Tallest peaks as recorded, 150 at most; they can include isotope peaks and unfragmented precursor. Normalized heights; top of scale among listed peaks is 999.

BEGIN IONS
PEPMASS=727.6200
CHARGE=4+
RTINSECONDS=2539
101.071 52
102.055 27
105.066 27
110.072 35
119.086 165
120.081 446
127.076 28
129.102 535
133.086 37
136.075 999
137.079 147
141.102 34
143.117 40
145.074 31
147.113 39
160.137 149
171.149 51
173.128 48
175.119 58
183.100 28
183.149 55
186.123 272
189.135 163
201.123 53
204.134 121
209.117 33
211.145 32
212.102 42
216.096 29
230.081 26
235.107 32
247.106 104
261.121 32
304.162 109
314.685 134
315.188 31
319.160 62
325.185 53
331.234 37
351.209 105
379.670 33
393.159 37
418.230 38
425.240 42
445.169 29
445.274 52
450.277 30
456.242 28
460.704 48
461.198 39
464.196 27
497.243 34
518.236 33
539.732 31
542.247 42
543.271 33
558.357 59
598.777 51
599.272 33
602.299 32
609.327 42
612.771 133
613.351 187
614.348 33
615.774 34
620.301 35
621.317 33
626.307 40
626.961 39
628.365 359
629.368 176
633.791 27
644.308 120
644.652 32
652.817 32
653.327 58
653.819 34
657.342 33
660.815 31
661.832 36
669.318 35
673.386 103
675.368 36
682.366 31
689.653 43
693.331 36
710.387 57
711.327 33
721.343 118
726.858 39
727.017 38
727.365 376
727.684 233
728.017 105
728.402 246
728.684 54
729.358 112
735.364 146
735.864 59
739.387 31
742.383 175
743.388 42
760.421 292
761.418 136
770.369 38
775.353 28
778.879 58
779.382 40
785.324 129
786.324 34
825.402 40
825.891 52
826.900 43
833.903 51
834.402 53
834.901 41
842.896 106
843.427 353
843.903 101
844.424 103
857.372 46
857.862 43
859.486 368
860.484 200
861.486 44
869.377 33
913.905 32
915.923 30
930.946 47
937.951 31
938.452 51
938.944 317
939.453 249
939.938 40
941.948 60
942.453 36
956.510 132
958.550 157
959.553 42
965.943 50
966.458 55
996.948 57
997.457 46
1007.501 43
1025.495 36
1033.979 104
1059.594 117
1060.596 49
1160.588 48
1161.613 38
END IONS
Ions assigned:
- 147.113: y1 +K
- 331.234: y3 +LA
- 445.274: y4 +N
- 558.357: y5 +I
- 673.386: y6 +D
- 760.421: y7 +S
- 859.486: y8 +V
- 958.550: y9 +V
- 1059.594: y10 +T
- 843.427: y15^2+
- 186.123: b2 +GK
- 682.366: b6
- 661.832: b12^2+
- 735.364: b13^2+ +F
- 778.879: b14^2+ +S
- 842.896: b15^2+ +Q
- 129.102: y1-H2O
- 201.123: y2-NH3
- 710.387: y13-H2O^2+
- 133.086: b3-H2O^2+
- 602.299: b11-H2O^2+
- 652.817: b12-H2O^2+
- 653.327: b12-NH3^2+
- 770.369: b14-NH3^2+
- 833.903: b15-H2O^2+
- 915.923: b16-NH3^2+
- 965.943: b17-H2O^2+
- 966.458: b17-NH3^2+
- 216.096: int. SQ
- 235.107: int. FS
- 456.242: int. DINL
- 101.071: imm Q
- 110.072: imm H
- 120.081: imm F
- 136.075: imm Y
- 137.079: imm Y M+1
- 735.864: b13^2+ M+1
- 761.418: y7 M+1
- 779.382: b14^2+ M+1
- 834.402: b15-H2O^2+ M+1
- 834.901: b15-H2O^2+ M+2
- 860.484: y8 M+1
- 861.486: y8 M+2
- 959.553: y9 M+1
- 1060.596: y10 M+1
Best candidate: GKPVYHFFGTSTFSQYTVVSDINLAK isolated at M+1, probability 0.70; else GKPVYHFFGTSTFSQ(+0.98)YTVVSDINLAK, probability 0.20
Either deamidation, or the instrument picked a heavier isotope.
Taxon: Homo sapiens

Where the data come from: The sample is from Homo sapiens. The sample was digested using trypsin. MS2 fragmentation method: HCD.